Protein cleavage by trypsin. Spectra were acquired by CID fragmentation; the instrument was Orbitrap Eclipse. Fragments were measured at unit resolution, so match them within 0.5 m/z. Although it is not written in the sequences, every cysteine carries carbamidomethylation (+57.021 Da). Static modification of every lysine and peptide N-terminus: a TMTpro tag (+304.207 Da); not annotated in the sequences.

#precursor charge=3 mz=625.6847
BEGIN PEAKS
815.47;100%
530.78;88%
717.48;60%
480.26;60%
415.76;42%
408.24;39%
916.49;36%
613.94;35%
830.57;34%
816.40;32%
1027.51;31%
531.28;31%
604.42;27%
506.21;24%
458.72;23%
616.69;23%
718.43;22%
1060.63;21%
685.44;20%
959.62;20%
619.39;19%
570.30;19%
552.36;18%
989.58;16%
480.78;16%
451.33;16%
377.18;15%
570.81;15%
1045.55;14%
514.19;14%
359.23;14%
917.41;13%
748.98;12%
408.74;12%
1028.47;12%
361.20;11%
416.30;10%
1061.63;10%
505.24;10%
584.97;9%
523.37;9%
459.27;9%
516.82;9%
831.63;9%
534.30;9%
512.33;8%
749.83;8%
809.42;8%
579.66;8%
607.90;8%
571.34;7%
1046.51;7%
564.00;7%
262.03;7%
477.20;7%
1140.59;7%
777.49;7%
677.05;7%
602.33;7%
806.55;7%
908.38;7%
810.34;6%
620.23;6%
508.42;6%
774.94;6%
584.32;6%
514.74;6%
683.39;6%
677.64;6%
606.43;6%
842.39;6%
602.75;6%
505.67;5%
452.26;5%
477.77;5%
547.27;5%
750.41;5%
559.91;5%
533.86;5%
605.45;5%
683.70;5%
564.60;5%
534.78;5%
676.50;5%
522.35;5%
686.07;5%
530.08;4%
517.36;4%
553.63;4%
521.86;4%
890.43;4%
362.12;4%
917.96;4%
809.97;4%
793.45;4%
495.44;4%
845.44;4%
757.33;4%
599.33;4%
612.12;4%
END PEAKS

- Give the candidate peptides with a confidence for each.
  VAELLETPVIESDR (confidence 0.99)

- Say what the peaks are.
  359.23  y3-H2O or b4++
377.18  y3
408.24  y7++
458.72  y8++
506.21  y4
523.37  y9++
530.78  b7++
602.33  y5-NH3
604.42  b3
605.45  b3 isotope
619.39  y5
620.23  y5 isotope
685.44  b10++
717.48  b4
718.43  y6
793.45  b12++
815.47  y7
816.40  y7 isotope
830.57  b5
831.63  b5 isotope
916.49  y8
917.41  y8 isotope
959.62  b6
1045.55  y9
1046.51  y9 isotope
1060.63  b7
1061.63  b7 isotope

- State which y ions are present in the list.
  y3, y4, y5, y6, y7, y8 and y9.